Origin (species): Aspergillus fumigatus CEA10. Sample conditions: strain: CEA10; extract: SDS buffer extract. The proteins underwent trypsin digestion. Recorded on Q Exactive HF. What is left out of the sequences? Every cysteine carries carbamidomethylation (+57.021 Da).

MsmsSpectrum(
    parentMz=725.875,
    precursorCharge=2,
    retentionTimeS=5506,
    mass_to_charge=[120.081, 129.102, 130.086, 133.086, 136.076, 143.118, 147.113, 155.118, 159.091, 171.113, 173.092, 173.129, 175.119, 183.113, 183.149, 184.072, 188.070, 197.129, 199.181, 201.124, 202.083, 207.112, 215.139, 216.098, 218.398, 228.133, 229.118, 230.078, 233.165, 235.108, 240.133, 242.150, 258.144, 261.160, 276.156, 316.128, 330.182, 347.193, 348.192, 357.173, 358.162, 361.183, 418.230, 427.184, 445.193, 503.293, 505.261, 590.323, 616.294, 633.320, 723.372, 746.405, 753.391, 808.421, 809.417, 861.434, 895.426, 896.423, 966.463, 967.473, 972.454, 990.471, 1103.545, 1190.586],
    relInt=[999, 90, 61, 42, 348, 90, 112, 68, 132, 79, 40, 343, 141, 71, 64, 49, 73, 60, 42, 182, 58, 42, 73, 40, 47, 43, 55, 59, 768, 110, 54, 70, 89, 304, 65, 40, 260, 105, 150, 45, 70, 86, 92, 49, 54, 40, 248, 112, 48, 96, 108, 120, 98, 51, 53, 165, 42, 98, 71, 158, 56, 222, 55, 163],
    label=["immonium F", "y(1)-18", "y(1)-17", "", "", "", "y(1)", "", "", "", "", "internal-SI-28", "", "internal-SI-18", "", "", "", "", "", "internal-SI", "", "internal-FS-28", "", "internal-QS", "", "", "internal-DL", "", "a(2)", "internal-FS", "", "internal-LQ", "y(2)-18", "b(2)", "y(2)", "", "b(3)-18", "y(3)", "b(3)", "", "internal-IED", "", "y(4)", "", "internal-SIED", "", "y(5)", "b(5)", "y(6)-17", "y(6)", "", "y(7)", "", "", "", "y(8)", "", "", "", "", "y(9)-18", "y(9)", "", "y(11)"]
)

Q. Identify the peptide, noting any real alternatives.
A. IFSIEDLQSAAEK
Match confidence: confident

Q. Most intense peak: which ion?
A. The peak at m/z 120.081 is immonium F: the immonium ion of phenylalanine.

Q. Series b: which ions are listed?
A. b2, b3 and b5.

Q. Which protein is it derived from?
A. Succinate--CoA ligase [ADP-forming] subunit beta, mitochondrial (TCA9, A0A229W2K6), residues 408 to 420.

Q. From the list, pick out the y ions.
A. y1, y2, y3, y4, y5, y6, y7, y8, y9 and y11.